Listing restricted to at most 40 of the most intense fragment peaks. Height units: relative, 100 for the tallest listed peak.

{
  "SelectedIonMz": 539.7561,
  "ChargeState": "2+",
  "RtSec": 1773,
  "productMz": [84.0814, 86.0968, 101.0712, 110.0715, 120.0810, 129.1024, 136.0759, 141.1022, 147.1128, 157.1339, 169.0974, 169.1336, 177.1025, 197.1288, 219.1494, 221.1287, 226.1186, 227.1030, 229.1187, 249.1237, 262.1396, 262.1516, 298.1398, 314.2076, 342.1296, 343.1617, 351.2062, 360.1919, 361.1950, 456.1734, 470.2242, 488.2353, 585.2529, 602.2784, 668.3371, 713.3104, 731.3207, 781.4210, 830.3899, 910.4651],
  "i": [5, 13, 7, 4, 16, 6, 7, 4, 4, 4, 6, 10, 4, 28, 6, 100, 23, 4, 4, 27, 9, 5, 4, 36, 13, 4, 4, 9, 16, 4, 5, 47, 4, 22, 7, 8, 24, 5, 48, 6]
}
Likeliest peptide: TFVENPEDK (prob. 99%)
PTMs: none; Formula: C47H71N11O18; Calculated mass: 1077.4979 Da; Mass error: -0.2 ppm; Observed mass: 1077.498 Da
Peak identities: 84.0814 is imm. K-NH3 | 120.0810 is imm. F | 129.1024 is y1-H2O | 147.1128 is y1 | 221.1287 is a2 | 227.1030 is internal-PE | 229.1187 is internal-VE | 249.1237 is b2 | 262.1396 is y2 | 342.1296 is internal-PED | 343.1617 is internal-VEN | 456.1734 is internal-NPED | 470.2242 is y4-H2O | 488.2353 is y4 | 585.2529 is y5-NH3 | 602.2784 is y5 | 713.3104 is y6-H2O | 731.3207 is y6 | 830.3899 is y7

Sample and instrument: Sample details: organism: Treponema phagedenis; material: cell pellet. Proteins were cut into peptides with trypsin. The instrument was Q Exactive.